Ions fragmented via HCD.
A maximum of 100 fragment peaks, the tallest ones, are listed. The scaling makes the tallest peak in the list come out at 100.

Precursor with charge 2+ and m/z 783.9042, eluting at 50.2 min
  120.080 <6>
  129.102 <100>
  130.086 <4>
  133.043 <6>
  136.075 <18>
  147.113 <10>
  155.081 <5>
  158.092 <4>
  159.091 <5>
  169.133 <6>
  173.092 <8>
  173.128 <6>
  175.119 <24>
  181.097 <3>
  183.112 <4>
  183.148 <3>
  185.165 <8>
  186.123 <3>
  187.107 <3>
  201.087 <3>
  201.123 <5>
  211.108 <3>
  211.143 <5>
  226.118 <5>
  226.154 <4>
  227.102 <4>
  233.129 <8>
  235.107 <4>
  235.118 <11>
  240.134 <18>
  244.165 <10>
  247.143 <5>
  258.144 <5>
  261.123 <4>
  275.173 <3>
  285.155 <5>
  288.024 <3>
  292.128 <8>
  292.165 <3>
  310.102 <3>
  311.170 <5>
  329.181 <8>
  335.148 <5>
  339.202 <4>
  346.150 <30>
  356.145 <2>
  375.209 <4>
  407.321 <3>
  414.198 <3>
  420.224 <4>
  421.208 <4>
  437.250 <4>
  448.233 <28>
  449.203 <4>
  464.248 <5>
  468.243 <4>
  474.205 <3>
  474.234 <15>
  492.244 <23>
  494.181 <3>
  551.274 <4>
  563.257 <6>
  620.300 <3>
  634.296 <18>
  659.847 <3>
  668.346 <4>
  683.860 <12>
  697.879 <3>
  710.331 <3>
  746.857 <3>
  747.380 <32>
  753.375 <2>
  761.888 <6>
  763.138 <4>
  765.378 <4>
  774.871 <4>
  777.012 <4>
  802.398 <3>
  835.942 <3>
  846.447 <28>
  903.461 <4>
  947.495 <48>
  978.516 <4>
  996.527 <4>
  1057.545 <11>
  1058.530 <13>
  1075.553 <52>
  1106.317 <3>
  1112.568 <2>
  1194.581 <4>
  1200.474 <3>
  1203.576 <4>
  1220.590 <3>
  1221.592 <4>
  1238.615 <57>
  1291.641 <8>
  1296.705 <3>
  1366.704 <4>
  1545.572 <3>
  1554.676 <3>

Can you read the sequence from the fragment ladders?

The precursor's neutral mass is 1565.794 Da, given m/z 783.9042 and charge 2+.

y series, C-terminal residue first, counted from water plus a proton (19.018):
y1 175.119: +156.101 = R
y2 335.148: +160.029 = C(+57.02)
y3 448.233: +113.085 = L/I
y4 563.257: +115.024 = D
y5 634.296: +71.039 = A
y6 747.380: +113.084 = L/I
y7 846.447: +99.067 = V
y8 947.495: +101.048 = T
y9 1075.553: +128.058 = Q
y10 1238.615: +163.062 = Y
y11 1366.704: +128.089 = K
What remains between the final y ion and the whole peptide (MH+)? 200.10 = a gap that could be A + E, or L/I + S, or T + V

b fragments, read from the N-terminus, starting with one proton (1.007):
b2 201.087: +200.080 = a gap that could be A + E
b3 329.181: +128.094 = K
b4 492.244: +163.063 = Y
b5 620.300: +128.056 = Q

Reading, N- to C-terminus: [200.080 Da]KYQTVLADLC[+57.0215]R (unresolved stretches are given as masses). L stands for leucine or isoleucine, which have the same mass.

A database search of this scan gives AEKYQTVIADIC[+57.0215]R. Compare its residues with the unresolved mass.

200.080 Da is AE, whose residues add up to 200.080.
The whole peptide comes to 1565.787 Da, against 1565.794 measured.

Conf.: 99%
Ions assigned: y1 = 175.119; y2 = 335.148; y3 = 448.233; y4 = 563.257; y5 = 634.296; y6 = 747.380; y7 = 846.447; y8 = 947.495; y9 = 1075.553; y10 = 1238.615; y11 = 1366.704; y11++ = 683.860; b2 = 201.087; b3 = 329.181; b4 = 492.244; b5 = 620.300; y1-NH3 = 158.092; y9-H2O = 1057.545; y9-NH3 = 1058.530; y10-NH3 = 1221.592; b3-H2O = 311.170; b4-H2O = 474.234; a2 = 173.092; a4 = 464.248; internal-TV-CO = 173.128; internal-TV-H2O = 183.112; internal-TV = 201.123; internal-EK-H2O = 240.134; internal-EK = 258.144; internal-YQ = 292.128; internal-KY = 292.165; internal-KYQ = 420.224; internal-EKY = 421.208; immonium C(cam) = 133.043; immonium Y = 136.075